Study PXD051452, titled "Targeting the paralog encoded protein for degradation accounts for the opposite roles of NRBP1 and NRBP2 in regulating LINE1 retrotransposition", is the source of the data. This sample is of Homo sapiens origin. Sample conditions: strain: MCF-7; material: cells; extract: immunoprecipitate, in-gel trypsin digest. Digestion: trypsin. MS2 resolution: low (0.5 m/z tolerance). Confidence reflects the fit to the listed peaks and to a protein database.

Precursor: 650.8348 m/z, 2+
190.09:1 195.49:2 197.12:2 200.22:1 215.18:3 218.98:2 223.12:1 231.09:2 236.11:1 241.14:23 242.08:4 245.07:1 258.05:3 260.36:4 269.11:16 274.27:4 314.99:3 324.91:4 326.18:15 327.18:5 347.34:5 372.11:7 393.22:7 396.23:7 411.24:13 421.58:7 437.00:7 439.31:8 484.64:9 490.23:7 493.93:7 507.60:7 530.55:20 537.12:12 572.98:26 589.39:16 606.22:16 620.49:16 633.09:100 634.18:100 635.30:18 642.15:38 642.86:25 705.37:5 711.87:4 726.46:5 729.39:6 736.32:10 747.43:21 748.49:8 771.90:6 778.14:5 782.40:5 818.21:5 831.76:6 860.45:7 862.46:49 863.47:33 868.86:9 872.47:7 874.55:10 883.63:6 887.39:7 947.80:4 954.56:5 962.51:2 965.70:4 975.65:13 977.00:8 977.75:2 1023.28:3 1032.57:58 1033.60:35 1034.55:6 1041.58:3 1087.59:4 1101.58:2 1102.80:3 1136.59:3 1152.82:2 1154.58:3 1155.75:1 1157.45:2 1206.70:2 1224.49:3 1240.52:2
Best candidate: [+26.0157]-ELGLDEGVDSLK
Est. probability: 0.80
Not ruled out: none found
Neutral mass: 1299.655 Da
What each peak is: 241.14 (a2), 260.36 (y2), 269.11 (b2), 326.18 (b3), 347.34 (y3), 411.24 (a4), 439.31 (b4), 642.15 (precursor-H2O 2+), 729.39 (y7-H2O), 747.43 (y7), 748.49 (y7 13C), 862.46 (y8), 863.47 (y8 13C), 954.56 (b9), 975.65 (y9), 1032.57 (y10), 1033.60 (y10 13C), 1041.58 (b10), 1136.59 (b11-H2O), 1154.58 (b11), 1155.75 (b11 13C)